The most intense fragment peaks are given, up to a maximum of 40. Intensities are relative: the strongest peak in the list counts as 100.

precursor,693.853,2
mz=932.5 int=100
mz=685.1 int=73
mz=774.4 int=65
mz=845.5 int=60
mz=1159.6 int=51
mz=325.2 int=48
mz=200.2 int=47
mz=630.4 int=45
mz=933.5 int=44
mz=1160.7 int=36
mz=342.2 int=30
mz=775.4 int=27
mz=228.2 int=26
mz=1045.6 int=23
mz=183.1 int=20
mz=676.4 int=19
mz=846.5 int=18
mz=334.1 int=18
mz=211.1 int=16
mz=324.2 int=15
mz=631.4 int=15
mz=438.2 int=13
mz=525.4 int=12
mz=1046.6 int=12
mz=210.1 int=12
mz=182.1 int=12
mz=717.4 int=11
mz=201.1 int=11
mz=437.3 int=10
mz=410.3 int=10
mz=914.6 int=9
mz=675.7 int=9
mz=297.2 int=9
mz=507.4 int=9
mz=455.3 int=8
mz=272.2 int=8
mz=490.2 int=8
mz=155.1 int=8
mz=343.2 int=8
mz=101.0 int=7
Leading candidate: QVNLSAGSPSSSPR [very high]
Modified residues: none; Molecular formula: C56H95N19O22; Measured neutral mass: 1385.691 Da; Order not shown by the fragments: Q1-V2, P9-S12, P13-R14
Assignments:
932.5: y10
685.1: precursor-18^2+
774.4: y8
845.5: y9
1159.6: y12
325.2: b3-17
200.2: a2
630.4: y6
933.5: y10 isotope
1160.7: y12 isotope
342.2: b3
775.4: y8 isotope
228.2: b2
1045.6: y11
846.5: y9 isotope
211.1: b2-17
324.2: b3-18
631.4: y6 isotope
438.2: b4-17
525.4: b5-17
1046.6: y11 isotope
210.1: b2-18
717.4: y7
437.3: b4-18
914.6: y10-18
455.3: b4
272.2: y2
101.0: a1

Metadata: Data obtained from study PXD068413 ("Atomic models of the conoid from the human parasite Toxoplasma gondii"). Sample species: Toxoplasma gondii. The protease used was trypsin. Which instrument? Orbitrap Eclipse. Fragment tolerance: 0.5 m/z.